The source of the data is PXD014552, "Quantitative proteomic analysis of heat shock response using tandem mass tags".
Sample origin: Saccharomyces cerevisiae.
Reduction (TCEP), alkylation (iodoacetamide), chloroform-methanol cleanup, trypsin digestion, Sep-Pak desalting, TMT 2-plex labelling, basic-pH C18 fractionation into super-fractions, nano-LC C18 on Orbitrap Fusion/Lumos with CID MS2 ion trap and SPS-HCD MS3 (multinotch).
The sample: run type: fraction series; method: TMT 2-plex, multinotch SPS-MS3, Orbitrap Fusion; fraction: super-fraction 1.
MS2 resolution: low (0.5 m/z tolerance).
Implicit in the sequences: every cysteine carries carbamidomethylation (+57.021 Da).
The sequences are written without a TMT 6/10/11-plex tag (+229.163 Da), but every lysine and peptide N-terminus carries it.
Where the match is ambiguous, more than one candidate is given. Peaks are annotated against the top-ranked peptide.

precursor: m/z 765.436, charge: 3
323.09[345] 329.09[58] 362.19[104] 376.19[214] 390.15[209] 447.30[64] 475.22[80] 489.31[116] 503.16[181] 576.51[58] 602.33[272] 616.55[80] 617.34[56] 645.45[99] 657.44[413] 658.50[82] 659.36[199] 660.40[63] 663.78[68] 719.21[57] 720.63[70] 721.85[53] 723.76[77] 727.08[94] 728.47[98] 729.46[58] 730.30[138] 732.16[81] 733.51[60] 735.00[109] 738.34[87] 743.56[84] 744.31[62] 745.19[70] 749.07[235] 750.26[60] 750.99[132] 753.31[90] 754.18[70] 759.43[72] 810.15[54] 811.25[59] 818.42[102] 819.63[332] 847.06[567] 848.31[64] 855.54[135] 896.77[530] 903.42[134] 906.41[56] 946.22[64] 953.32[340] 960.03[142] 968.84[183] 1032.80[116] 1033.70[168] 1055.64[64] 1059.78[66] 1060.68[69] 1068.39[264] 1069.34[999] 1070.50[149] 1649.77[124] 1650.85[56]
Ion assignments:
376.19,y1
489.31,y2
645.45,y3
323.09,y3++
663.78,y9++
720.63,y10++
818.42,y12++
847.06,y13++
896.77,y14++
953.32,y15++
390.15,b1
503.16,b2
602.33,b3
659.36,b4
855.54,b6
1055.64,b8
1649.77,b13
903.42,b14++
960.03,b15++
906.41,y5-NH3
738.34,b5-H2O
362.19,a1
475.22,a2
728.47,a5
660.40,b4 isotope
1650.85,b13 isotope
Putative IDs:
#1 CIVGPVISSTQYDRIK	secure
Modifications: only the fixed ones; Bond coverage: 10 of 15; Measured neutral mass: 2293.286 Da; Residues the ladder does not order: P5-V6, S9-D13